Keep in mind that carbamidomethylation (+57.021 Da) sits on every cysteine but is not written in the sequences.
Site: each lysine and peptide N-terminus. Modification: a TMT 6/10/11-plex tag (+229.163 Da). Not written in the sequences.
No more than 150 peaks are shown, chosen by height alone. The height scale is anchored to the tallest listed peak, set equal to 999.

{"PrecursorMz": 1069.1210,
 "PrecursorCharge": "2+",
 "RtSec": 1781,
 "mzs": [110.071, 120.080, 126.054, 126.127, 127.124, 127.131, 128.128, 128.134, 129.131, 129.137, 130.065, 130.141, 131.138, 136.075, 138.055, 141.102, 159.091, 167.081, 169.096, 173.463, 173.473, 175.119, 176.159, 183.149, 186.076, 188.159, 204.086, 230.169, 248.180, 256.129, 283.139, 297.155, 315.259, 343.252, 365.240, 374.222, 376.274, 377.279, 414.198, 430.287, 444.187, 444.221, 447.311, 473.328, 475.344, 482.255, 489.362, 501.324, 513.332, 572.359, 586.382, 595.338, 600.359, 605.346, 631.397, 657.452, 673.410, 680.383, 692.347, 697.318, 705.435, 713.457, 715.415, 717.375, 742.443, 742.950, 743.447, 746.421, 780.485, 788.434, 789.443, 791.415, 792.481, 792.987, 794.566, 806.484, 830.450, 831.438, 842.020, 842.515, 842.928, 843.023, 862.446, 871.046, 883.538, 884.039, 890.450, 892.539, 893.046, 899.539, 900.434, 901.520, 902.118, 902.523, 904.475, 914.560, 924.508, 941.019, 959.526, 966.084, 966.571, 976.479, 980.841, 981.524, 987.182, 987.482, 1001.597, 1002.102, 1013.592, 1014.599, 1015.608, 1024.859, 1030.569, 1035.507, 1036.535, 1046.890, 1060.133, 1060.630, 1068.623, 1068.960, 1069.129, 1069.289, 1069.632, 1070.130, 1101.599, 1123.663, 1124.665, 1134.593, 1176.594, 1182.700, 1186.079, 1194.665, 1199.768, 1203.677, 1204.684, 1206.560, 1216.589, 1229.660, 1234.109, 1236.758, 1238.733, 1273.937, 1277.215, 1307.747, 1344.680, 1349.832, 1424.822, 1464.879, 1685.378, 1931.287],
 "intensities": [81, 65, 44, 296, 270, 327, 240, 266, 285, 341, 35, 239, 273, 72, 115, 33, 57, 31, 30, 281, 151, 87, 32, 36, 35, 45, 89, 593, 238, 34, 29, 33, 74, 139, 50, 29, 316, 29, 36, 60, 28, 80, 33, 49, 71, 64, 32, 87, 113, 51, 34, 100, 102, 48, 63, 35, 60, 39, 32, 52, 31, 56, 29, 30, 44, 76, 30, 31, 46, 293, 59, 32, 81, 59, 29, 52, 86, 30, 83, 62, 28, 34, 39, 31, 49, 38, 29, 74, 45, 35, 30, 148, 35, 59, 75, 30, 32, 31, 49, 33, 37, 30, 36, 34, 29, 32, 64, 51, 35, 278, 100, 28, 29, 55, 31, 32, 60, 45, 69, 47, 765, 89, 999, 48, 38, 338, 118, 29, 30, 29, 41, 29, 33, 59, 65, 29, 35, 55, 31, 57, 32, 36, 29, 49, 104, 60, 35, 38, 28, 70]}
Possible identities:
1) ISAATDIIPALEISHK (probable)
PTMs: only the fixed ones
Formula: C91[13C]8H167N21[15N]2O28
Precursor error: -13.4 ppm
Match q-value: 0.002
Taxon: Chaetomium thermophilum
Neutral mass: 2136.227 Da
Matched peaks: 376.274 is y1, 513.332 is y2, 600.359 is y3, 713.457 is y4, 1123.663 is y8, 1236.758 is y9, 1349.832 is y10, 1464.879 is y11, 343.252 is b1, 430.287 is b2, 501.324 is b3, 572.359 is b4, 673.410 is b5, 788.434 is b6, 901.520 is b7, 1014.599 is b8, 1182.700 is b10, 1424.822 is b12, 315.259 is a1, 473.328 is a3, 1060.133 is parent-H2O++, 1069.129 is parent++, 110.071 is imm H, 230.169 is intact tag, 126.127 is reporter, 127.124 is reporter, 127.131 is reporter, 128.128 is reporter, 128.134 is reporter, 129.131 is reporter, 129.137 is reporter, 130.141 is reporter, 131.138 is reporter, 377.279 is y1 isotope, 789.443 is b6 isotope, 902.523 is b7 isotope, 1015.608 is b8 isotope, 1060.630 is parent-H2O++ isotope, 1069.632 is parent++ isotope, 1070.130 is parent++ 2nd isotope, 1124.665 is y8 isotope

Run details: organism=Thermochaetoides thermophila. Experimental condition: strain: CGMCC 3.17990; material: mycelium; medium: CCM medium; time: 3 days growth; temperature: 30, 50 and 55 °C mixed in one TMT set; fraction: 12. Peptides were generated by digestion with trypsin. MS/MS on Q Exactive Plus, fragmentation by HCD.